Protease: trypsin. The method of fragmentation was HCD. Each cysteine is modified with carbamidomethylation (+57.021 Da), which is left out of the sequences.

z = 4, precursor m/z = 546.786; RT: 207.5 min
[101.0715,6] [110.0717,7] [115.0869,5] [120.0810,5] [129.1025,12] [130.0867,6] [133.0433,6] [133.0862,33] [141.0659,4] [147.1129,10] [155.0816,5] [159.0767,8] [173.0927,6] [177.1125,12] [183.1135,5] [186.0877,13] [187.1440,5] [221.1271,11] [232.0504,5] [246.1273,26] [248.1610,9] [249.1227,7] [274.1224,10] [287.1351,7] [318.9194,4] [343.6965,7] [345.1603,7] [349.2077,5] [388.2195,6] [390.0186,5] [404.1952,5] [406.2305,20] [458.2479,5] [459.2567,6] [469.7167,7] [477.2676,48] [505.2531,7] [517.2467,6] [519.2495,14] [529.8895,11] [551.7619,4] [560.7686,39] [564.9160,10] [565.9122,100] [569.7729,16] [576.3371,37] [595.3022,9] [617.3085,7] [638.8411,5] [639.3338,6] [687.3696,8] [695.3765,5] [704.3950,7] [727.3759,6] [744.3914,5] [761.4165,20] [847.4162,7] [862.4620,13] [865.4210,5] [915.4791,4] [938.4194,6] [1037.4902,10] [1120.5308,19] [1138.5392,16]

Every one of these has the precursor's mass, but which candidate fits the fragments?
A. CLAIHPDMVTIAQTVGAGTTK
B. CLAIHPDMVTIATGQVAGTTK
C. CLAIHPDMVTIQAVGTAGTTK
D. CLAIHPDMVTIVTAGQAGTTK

B
Counting the matched b and y ions gives 17 for A, 20 for B, 16 for C and 16 for D.

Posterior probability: 0.99
Explained peaks:
* 477.2676 = y5
* 560.7686 = b10-H2O^2
* 576.3371 = y6
* 246.1273 = a2
* 406.2305 = y4
* 761.4165 = y8
* 1120.5308 = b10-H2O
* 1138.5392 = b10
* 569.7729 = b10^2
* 519.2495 = b9^2
* 186.0877 = internal GQ
* 862.4620 = y9
* 129.1025 = y1-H2O
* 274.1224 = b2
* 1037.4902 = b9
* 147.1129 = y1
* 595.3022 = b5
* 248.1610 = y2
* 159.0767 = internal TG
* 687.3696 = y7-NH3
* 345.1603 = b3
* 704.3950 = y7
* 110.0717 = imm. H
* 617.3085 = b11-H2O^2
* 287.1351 = internal TGQ
* 469.7167 = b8^2
* 343.6965 = y7-H2O^2
* 101.0715 = imm. Q
* 938.4194 = b8
* 130.0867 = y1-NH3
* 459.2567 = y5-H2O
* 388.2195 = y4-H2O
* 133.0433 = a1
* 173.0927 = internal AT
* 458.2479 = b4
* 155.0816 = internal AT-H2O
* 349.2077 = y3
* 744.3914 = y8-NH3
* 404.1952 = b7^2
* 141.0659 = internal TG-H2O